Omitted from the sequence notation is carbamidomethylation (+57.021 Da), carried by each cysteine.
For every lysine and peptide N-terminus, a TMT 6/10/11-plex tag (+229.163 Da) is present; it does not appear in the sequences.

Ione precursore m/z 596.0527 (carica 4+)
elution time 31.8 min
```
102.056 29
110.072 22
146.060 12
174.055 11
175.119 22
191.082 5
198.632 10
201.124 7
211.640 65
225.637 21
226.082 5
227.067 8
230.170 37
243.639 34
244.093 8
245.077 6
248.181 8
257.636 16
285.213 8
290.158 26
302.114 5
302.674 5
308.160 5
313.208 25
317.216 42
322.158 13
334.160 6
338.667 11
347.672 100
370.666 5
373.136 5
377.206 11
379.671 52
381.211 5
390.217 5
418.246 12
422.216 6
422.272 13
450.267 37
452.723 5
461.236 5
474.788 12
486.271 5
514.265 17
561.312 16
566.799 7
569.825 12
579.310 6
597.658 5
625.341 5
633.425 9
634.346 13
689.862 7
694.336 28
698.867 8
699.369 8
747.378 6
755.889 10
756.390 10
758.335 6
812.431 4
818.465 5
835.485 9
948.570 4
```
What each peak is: y1 +R at 175.119, y3 +KT at 633.425, y3++ at 317.216, y5 +SD at 835.485, y5++ at 418.246, y6 +I at 948.570, y6++ at 474.788, y7++ +W(kyn) at 569.825, y8++ +E at 634.346, y9++ +E at 698.867, y10++ +N at 755.889, y11++ +I at 812.431, b1 +M(ox) at 377.206, b2 +H at 514.265, b2++ at 257.636, b3++ +E at 322.158, b4 +D at 758.335, b4++ at 379.671, y5-NH3 at 818.465, y7-NH3++ at 561.312, y8-H2O++ at 625.341, y9-H2O++ at 689.862, y10-NH3++ at 747.378, b2-CH4SO at 450.267, b3-CH4SO at 579.310, b4-CH4SO at 694.336, b4-H2O++ at 370.666, a2 at 486.271, NEE internal at 373.136, immonium E at 102.056, immonium H at 110.072, intact tag at 230.170, y9++ M+1 at 699.369, y10++ M+1 at 756.390
Peptide call: M(ox)HEDINEEW(kyn)ISDKTR - 90%
Molecular formula: C95[13C]8H163N25[15N]2O35S
Calculated monoisotopic mass: 2380.1735 Da
Cleavages seen: 12 of 14
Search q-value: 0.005
Taxon: Mus musculus
Order not fixed by the main ion series: S11-D12, K13-T14

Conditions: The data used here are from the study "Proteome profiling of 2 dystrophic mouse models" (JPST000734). The sample is from Mus musculus. Cleavage enzyme: trypsin. For these measurements the instrument was Q Exactive and fragmentation was done by HCD.